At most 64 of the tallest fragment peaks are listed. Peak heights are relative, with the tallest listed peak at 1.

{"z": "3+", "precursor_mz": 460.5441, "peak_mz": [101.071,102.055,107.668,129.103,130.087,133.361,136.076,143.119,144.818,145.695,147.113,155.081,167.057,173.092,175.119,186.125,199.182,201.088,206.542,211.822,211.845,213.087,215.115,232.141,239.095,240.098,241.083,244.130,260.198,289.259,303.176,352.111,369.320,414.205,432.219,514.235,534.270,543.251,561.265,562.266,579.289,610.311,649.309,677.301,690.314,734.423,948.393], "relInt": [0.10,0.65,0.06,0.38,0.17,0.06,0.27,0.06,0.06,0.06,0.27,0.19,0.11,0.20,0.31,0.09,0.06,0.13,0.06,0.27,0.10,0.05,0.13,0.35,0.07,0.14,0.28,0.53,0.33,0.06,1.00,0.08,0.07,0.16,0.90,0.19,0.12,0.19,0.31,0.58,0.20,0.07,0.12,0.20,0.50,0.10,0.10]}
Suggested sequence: RFEEQEEEAGR, probability 0.99
Modified residues: none | Molecular formula: C56H86N18O23 | Calculated mass: 1378.6113 Da | Mass error: -0.6 ppm | Intensity explained: 55% | Source protein: Nitric oxide synthase oxygenase (nos, O34453) | Location: 311-321 | Order not shown by the fragments: R1-E4
Marked peaks:
imm Q	101.071
imm E	102.055
internal EA-28	173.092
y1	175.119
internal EA	201.088
y2-17	215.115
y2	232.141
y3	303.176
y4-18	414.205
y4	432.219
a4	534.270
y5-18	543.251
y5	561.265
b4	562.266
b5	690.314
b7	948.393

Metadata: Species sampled: Bacillus subtilis subsp. subtilis str. 168. Recorded for this sample: strain: 168. Enzyme: trypsin. Instrument: Q Exactive.